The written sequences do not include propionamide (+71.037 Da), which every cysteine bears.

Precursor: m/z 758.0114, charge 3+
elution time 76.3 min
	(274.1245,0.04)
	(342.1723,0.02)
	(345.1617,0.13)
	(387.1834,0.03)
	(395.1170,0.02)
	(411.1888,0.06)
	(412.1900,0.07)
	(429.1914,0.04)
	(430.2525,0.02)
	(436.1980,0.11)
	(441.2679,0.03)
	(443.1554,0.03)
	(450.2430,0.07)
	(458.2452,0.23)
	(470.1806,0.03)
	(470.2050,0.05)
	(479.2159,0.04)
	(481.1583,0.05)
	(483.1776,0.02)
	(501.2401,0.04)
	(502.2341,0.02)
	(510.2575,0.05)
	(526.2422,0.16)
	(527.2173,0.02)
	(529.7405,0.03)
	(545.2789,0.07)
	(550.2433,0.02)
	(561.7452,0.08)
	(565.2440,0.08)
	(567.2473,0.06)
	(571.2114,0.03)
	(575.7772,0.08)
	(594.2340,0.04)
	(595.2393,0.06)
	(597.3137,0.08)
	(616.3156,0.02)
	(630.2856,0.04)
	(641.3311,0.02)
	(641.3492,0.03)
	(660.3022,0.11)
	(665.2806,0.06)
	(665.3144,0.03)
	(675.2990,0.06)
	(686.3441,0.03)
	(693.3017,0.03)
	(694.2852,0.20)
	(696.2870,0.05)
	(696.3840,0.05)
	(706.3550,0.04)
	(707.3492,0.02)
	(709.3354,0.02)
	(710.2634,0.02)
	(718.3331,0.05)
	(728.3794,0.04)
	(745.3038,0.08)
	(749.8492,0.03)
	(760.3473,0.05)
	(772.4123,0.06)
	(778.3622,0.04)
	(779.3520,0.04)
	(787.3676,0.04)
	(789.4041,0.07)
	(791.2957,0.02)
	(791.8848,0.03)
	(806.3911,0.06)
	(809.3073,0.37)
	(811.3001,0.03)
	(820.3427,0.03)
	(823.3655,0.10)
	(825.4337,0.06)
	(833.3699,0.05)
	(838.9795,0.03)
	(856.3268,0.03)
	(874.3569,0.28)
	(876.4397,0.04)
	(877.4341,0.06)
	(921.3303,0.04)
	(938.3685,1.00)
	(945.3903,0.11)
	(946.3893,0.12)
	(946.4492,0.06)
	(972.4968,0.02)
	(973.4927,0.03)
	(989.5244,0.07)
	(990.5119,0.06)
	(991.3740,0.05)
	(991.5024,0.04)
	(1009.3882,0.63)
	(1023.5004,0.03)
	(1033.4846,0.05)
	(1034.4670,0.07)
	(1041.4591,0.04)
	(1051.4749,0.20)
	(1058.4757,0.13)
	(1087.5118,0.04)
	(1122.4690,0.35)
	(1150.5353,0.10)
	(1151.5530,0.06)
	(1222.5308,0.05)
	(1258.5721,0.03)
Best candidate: CVALSDYDLVLAEDEEM[Oxidation]NR
Estimated confidence: very strong, 99%
Also possible: -
Elemental formula: C94H150N24O37S2; Bonds covered: 14 of 18; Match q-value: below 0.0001; Termini: one end was not made by the enzyme
Assigned peaks:
ion	m/z
b2	274.1245
b3	345.1617
a4	430.2525
y3	436.1980
b4	458.2452
internal-LSDY	479.2159
internal-SDYD	481.1583
y4-CH4SO	501.2401
y9-CH4SO^2	529.7405
b5	545.2789
y9^2	561.7452
y4	565.2440
y5-CH4SO	630.2856
b6	660.3022
y5	694.2852
y6-H2O	791.2957
y6	809.3073
b7	823.3655
y7-CH4SO	874.3569
y7-NH3	921.3303
y7	938.3685
y8-CH4SO	945.3903
y8-CH4SO M+1	946.3893
y8-H2O	991.3740
y8	1009.3882
b9-H2O	1033.4846
b9	1051.4749
y9-CH4SO	1058.4757
y9	1122.4690
b10	1150.5353

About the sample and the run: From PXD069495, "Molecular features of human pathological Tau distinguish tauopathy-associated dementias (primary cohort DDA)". The biological material was derived from Homo sapiens. Recorded for this sample: material: cerebral cortex; clinical group: chronic traumatic encephalopathy; extract: sarkosyl-insoluble fraction. Digest: trypsin. Recorded on timsTOF Pro.